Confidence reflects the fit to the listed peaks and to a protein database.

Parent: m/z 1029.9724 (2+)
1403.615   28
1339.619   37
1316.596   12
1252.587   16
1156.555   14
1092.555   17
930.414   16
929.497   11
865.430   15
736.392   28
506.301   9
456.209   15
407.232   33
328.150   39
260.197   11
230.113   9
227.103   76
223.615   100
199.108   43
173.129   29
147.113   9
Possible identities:
- SLPETQSC(+57.02)YQETEVM(+15.99)LK (prob. 99%)
PTMs: carbamidomethylation on C8 and oxidation on M15 | Calculated monoisotopic mass: 2057.9286 Da | Mass error: +0.8 ppm | Explained intensity: 57% | Backbone bonds with an ion: 9 of 16 | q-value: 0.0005 | Protein match: Uncharacterized protein (KK1_031269, A0A151RX27) | Position in protein: 217-233 | Organism: Cajanus cajan | Observed mass: 2057.930 Da
Explained peaks: 147.113 -> y1, 260.197 -> y2, 407.232 -> y3, 506.301 -> y4, 736.392 -> y6, 865.430 -> y7, 1156.555 -> y9, 1316.596 -> y10, 1403.615 -> y11, 929.497 -> y8-CH4SO, 1092.555 -> y9-CH4SO, 1252.587 -> y10-CH4SO, 1339.619 -> y11-CH4SO, 173.129 -> a2, 328.150 -> PET internal, 456.209 -> PETQ internal

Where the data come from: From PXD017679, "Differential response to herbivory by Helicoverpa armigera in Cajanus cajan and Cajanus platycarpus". The analysed material came from Cajanus cajan. Sample conditions: material: leaf. Digestion was done with trypsin. Source instrument: Q Exactive HF.